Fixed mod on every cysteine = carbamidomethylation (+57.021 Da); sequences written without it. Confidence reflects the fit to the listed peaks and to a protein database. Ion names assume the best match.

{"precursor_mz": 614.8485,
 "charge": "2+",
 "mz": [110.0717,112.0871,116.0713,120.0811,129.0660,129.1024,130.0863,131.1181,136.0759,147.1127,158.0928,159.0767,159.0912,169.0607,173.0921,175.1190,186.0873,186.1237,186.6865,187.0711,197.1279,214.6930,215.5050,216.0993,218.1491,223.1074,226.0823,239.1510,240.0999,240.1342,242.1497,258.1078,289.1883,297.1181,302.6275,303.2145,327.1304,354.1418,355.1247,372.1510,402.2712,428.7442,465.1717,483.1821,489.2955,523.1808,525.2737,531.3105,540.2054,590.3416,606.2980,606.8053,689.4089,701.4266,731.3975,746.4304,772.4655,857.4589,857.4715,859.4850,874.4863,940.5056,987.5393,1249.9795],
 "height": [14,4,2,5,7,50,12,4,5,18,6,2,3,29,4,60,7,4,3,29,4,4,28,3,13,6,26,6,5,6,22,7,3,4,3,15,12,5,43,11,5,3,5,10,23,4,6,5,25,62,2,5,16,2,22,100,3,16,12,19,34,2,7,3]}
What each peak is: 147.1127 y1 +K, 218.1491 y2 +A, 289.1883 y3 +A, 402.2712 y4 +L, 531.3105 y5 +E, 731.3975 y7 +AE, 859.4850 y8 +K, 987.5393 y9 +Q, 129.0660 b2 +GA, 242.1497 b3 +I, 940.5056 b9, 129.1024 y1-H2O, 130.0863 y1-NH3
Ranking:
* GAIQKAEELAAK | near certain
Mods: none
Theoretical neutral mass: 1227.6823 Da
Matched intensity: 21%
Bond coverage: 9 of 11
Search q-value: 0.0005
Source protein: Cysteine synthase (LOC100834135, A0A0Q3HC79)
Position in protein: 249-260
Protein's organism: Brachypodium distachyon
Order not fixed by the main ion series: G1-A2, A6-E7

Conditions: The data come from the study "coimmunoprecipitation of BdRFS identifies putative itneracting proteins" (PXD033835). Sample species: Brachypodium distachyon. Conditions of this sample: material: leaf; health: healthy; extract: co-immunoprecipitation eluate, in-gel trypsin digest. Digestion protease: trypsin. Mass spectrometer used: Q Exactive HF. Charge deconvolution was applied to those fragments whose charge was readable.